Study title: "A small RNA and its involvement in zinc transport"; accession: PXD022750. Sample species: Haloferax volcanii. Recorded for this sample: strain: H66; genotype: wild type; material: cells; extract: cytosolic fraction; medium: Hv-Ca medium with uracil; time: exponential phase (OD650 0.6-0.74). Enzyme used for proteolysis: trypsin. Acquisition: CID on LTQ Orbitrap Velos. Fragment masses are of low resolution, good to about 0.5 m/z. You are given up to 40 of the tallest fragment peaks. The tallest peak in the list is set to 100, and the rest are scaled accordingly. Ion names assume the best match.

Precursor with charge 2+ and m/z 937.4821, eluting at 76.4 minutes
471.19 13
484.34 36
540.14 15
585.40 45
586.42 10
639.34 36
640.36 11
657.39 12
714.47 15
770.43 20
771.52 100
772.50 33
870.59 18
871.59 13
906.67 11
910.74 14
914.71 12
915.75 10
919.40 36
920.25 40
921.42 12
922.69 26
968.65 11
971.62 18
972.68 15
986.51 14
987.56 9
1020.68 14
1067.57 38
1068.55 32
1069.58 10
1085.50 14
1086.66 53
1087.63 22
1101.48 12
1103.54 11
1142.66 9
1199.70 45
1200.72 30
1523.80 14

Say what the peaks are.
484.34 is y4, 585.40 is y5 +T, 714.47 is y6 +E, 771.52 is y7 +G, 870.59 is y8 +V, 971.62 is y9 +T, 1086.66 is y10 +D, 1199.70 is y11 +L, 1103.54 is b10, 471.19 is b4-H2O, 657.39 is b6-H2O, 770.43 is b7-H2O, 986.51 is b9-H2O, 1085.50 is b10-H2O, 1142.66 is b11-H2O, 586.42 is y5 13C, 772.50 is y7 13C, 871.59 is y8 13C, 987.56 is b9-H2O 13C, 1087.63 is y10 13C, 1200.72 is y11 13C

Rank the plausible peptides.
EPFDSVLDTVGETPLVR
Est. probability: 0.99